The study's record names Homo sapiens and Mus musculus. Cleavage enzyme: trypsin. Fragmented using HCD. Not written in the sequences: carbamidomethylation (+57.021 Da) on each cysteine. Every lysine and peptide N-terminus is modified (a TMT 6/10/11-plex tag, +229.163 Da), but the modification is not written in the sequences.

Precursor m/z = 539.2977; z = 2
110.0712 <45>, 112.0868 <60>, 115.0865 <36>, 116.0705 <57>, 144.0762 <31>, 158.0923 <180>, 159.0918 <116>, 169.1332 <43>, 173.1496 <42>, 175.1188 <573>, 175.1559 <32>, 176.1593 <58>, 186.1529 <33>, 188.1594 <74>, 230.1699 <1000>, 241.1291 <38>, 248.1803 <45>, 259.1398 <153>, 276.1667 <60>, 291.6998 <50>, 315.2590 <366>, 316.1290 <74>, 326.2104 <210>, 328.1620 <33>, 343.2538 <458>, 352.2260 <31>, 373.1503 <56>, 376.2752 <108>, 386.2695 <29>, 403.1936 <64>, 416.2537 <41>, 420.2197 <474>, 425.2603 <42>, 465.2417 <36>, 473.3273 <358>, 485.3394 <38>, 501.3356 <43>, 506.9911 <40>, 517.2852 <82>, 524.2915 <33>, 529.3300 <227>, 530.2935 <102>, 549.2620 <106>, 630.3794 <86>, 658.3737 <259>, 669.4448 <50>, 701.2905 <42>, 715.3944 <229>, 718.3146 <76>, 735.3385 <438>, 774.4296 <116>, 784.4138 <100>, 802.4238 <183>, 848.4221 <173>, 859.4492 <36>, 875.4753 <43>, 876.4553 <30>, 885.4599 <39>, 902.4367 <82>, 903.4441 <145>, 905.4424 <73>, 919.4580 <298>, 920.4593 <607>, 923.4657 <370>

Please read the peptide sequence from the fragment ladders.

The precursor's neutral mass is 1076.581 Da, given m/z 539.2977 and charge 2+.

The y series goes from the C-terminus, and its starting value is water plus a proton (19.018):
y1 175.1188: +156.1010 = R
y2 276.1667: +101.0479 = T
y4 420.2197: +144.0530 = maybe G + S; order not shown
y5 549.2620: +129.0423 = E
y6 735.3385: +186.0765 = W
MH+ - last y ion: 342.25 = L/I with the terminal +229.16

From a start of one proton (1.007), the b ions read from the N-terminal end:
b1 343.2538: +342.2465 = L/I with the terminal +229.16
b2 529.3300: +186.0762 = W
b3 658.3737: +129.0437 = E
b4 715.3944: +57.0207 = G
b5 802.4238: +87.0294 = S
From the last b ion to the whole peptide (MH+ - H2O): 257.15 = maybe R + T; order not shown

The matching sequence is IWEGSTR, which has a calculated mass of 1076.582 Da. Caveat: nothing in these steps tells L from I.

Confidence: 0.99
Labelled peaks: y1 (175.1188), y2 (276.1667), y4 (420.2197), y5 (549.2620), y6 (735.3385), b1 (343.2538), b2 (529.3300), b3 (658.3737), b4 (715.3944), b5 (802.4238), y1-NH3 (158.0923), y2-NH3 (259.1398), y4-NH3 (403.1936), y6-NH3 (718.3146), b5-H2O (784.4138), b6-H2O (885.4599), a1 (315.2590), a2 (501.3356), a3 (630.3794), a5 (774.4296), precursor-H2O++ (530.2935), int WE (316.1290), int WEG (373.1503), Imm-R-NH3 (112.0868), Imm-W (159.0918), whole tag (230.1699)